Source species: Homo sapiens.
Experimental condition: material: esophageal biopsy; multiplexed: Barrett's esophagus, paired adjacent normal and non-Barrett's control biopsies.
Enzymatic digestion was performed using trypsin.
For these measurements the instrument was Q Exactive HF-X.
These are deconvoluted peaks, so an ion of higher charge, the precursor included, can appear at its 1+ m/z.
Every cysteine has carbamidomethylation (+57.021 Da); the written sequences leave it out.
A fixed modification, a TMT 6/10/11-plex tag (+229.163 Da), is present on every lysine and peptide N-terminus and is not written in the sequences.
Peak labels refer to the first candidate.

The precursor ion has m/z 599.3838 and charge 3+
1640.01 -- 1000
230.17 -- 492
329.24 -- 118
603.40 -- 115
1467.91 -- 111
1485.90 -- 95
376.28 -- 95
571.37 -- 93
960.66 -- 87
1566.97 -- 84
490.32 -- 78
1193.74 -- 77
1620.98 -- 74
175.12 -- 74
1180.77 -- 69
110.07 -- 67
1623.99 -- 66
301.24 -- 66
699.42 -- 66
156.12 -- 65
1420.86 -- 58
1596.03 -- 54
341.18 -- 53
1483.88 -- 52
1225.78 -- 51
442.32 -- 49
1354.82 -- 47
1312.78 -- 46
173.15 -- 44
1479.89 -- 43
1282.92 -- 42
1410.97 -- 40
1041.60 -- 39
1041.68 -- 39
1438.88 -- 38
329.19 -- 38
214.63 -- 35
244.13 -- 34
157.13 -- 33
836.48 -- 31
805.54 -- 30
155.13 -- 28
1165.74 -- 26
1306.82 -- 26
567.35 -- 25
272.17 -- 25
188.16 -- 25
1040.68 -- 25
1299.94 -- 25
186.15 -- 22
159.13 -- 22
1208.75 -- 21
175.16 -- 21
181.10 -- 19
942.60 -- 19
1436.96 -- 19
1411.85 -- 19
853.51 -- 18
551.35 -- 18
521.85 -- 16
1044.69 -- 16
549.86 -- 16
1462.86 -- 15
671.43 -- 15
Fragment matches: y1 +K at 376.28, y2 +N at 490.32, y3 +L at 603.40, y4 +K at 960.66, y6 +QH at 1225.78, y7 +E at 1354.82, y8 +L at 1467.91, b1 +V at 329.24, b2 +L at 442.32, b3 +E at 571.37, b4 +Q at 699.42, b5 +H at 836.48, b6 +K at 1193.74, b7 +L at 1306.82, b8 +N at 1420.86, y6-NH3 at 1208.75, a1 at 301.24, a4 at 671.43, a6 at 1165.74, imm(H) at 110.07, intact tag at 230.17
Plausible peptides: {"VLEQHKLNK": "high, 99%"}
Modifications: only the fixed ones
Mass error: +0.4 ppm
Matched intensity: 41%
Cleavages seen: 8 of 8
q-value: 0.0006
Observed mass: 1795.130 Da
Order not fixed by the main ion series: none